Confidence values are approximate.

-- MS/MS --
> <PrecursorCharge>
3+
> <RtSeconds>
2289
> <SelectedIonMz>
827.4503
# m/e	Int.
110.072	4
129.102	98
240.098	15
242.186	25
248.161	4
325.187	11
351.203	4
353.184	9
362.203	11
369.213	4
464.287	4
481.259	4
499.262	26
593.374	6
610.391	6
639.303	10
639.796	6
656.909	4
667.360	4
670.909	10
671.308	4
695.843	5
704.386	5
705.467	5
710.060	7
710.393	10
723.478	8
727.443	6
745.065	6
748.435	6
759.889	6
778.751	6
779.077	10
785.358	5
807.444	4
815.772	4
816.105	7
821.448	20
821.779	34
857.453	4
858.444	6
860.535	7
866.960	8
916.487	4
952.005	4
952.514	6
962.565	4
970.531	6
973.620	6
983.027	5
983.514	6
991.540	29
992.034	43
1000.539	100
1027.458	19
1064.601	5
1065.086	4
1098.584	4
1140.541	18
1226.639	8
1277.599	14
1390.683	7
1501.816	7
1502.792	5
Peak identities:
y18^2: 1000.54
y1-H2O: 129.10
y18-NH3^2: 992.03
p-NH3^3: 821.78
b18^2: 991.54
y4: 499.26
IK internal: 242.19
p-H2O^3: 821.45
y9: 1027.46
y10: 1140.54
b2: 240.10
y11: 1277.60
y3: 362.20
b6^2: 325.19
b12^2: 670.91
y11^2: 639.30
y19^3 iso1: 710.39
b3: 353.18
y15^2: 866.96
y12: 1390.68
y19^3: 710.06
b7: 748.44
PAVTIK internal: 610.39
b13^2: 727.44
y17^2 iso1: 952.51
b11-H2O^2: 593.37
y15-NH3^2: 858.44
y13^2: 759.89
b18-NH3^2: 983.03
y7: 785.36
y12^2: 695.84
y6: 671.31
Imm-H: 110.07
y16^2: 916.49
y17^2: 952.01
PAVT internal: 369.21
y2: 248.16
y4-H2O: 481.26
b9: 962.57
Best match: [-17.0265]-QQIKPAVTIKLHLNQNGDHNTK, probability 99%
Mods: cyclisation to pyroglutamate on the N-terminus
Chemical formula: C108H178N34O33
Theoretical neutral mass: 2479.3296 Da
Error: -0.2 ppm
Order not shown by the fragments: Q1-Q2, T8-I9, N14-Q15, G17-D18, T21-K22

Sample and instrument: Source organism: Homo sapiens. The protease here was trypsin. Fragmentation | HCD.